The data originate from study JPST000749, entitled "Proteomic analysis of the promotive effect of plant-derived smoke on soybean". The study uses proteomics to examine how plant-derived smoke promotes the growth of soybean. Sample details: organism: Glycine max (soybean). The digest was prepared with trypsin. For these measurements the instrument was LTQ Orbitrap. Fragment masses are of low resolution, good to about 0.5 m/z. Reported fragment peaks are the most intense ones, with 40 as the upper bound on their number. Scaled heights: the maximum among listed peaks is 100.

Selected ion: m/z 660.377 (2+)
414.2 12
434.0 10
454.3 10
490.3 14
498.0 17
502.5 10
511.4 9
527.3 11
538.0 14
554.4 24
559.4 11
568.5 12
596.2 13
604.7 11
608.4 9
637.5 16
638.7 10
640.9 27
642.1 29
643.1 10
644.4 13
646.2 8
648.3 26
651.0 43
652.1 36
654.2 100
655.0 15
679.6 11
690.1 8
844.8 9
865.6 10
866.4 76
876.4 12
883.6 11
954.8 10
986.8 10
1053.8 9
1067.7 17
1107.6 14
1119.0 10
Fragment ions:
434.0: y8++
454.3: b4+
498.0: y9++
554.4: y10++
651.0: p-H2O++
679.6: b6+
865.6: b8-H2O+
866.4: y8+
883.6: b8+
954.8: b9+
1067.7: b10+
1107.6: y10+
Possible peptides:
1) LVLQPQGFAIPH (99%)
PTMs: none
Molecular formula: C63H98N16O15
Matched intensity: 35%
Precursor neutral mass: 1318.739 Da